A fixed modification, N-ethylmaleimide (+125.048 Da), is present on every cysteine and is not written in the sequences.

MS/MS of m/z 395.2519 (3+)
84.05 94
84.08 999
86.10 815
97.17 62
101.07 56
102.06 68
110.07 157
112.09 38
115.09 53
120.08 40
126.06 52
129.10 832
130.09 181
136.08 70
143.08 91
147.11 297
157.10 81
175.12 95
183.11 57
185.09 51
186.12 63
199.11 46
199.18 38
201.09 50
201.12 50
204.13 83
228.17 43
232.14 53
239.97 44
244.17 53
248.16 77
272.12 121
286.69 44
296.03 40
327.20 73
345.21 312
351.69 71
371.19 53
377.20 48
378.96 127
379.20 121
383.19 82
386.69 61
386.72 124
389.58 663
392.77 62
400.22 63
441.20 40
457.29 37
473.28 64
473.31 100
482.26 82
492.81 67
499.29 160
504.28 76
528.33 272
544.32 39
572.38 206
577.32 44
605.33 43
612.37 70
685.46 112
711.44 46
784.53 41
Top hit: KAAEVLVKPTK, probability 0.99
Elemental formula: C54H98N14O15; Intensity explained: 76%; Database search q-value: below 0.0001; Protein: LD18032p (CG17465, Q9VIK7); Organism: Drosophila melanogaster; Order not shown by the fragments: none
Ions assigned: 84.05 (imm E-H2O); 84.08 (imm K-NH3); 86.10 (imm L/I); 102.06 (imm E); 115.09 (internal AA-CO); 129.10 (y1-H2O); 130.09 (y1-NH3); 143.08 (internal AA); 147.11 (y1); 183.11 (b2-NH3); 199.11 (internal PT); 201.09 (internal AE); 228.17 (internal VK); 248.16 (y2); 272.12 (internal AAE); 286.69 (y5++); 327.20 (y3-H2O); 345.21 (y3); 371.19 (internal AAEV); 383.19 (b4-NH3); 389.58 (p-NH3+++); 392.77 (y7++); 400.22 (b4); 457.29 (y8++); 473.31 (y4); 482.26 (b5-NH3); 492.81 (y9++); 499.29 (b5); 528.33 (y10++); 572.38 (y5); 612.37 (b6); 685.46 (y6); 711.44 (b7); 784.53 (y7)

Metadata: Origin (species): Drosophila melanogaster. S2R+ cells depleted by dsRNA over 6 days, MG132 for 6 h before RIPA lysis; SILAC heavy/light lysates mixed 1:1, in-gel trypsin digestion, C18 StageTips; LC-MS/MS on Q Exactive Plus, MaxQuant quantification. Conditions of this sample: strain: S2R+; material: cells; genotype: control knockdown (lacZ dsRNA). Proteins were proteolysed with trypsin. Spectra were recorded on Q Exactive Plus using HCD fragmentation.